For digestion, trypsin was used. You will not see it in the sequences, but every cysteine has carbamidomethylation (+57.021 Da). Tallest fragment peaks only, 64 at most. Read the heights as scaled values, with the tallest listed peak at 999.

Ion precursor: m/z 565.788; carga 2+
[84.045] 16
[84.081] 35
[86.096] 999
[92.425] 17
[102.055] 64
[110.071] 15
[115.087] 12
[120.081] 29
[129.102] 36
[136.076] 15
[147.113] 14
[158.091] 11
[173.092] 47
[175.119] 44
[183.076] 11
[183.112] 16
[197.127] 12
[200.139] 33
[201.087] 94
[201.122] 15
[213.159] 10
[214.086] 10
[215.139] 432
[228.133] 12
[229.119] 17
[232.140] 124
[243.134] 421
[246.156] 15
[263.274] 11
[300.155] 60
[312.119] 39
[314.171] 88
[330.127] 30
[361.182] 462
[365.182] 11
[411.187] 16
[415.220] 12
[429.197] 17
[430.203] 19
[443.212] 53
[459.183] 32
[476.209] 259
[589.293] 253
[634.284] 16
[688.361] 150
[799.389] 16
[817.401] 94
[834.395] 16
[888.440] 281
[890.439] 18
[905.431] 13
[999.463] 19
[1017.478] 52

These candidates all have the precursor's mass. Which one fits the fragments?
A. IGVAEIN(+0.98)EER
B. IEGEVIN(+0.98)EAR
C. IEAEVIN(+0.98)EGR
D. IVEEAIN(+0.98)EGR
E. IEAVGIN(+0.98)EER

Answer: C (IEAEVIN(+0.98)EGR).

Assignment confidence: confident, 99%
Annotated peaks: 175.119 (y1) | 232.140 (y2) | 361.182 (y3) | 476.209 (y4) | 589.293 (y5) | 688.361 (y6) | 817.401 (y7) | 888.440 (y8) | 1017.478 (y9) | 243.134 (b2) | 314.171 (b3) | 443.212 (b4) | 158.091 (y1-NH3) | 459.183 (y4-NH3) | 799.389 (y7-H2O) | 215.139 (a2) | 415.220 (a4) | 173.092 (EA-CO internal) | 183.076 (EA-H2O internal) | 201.087 (EA internal) | 201.122 (EV-CO internal) | 213.159 (VI internal) | 229.119 (EV internal) | 300.155 (AEV internal) | 312.119 (EAE-H2O internal) | 330.127 (EAE internal) | 429.197 (EAEV internal) | 84.045 (immonium E-H2O) | 86.096 (immonium L/I) | 102.055 (immonium E)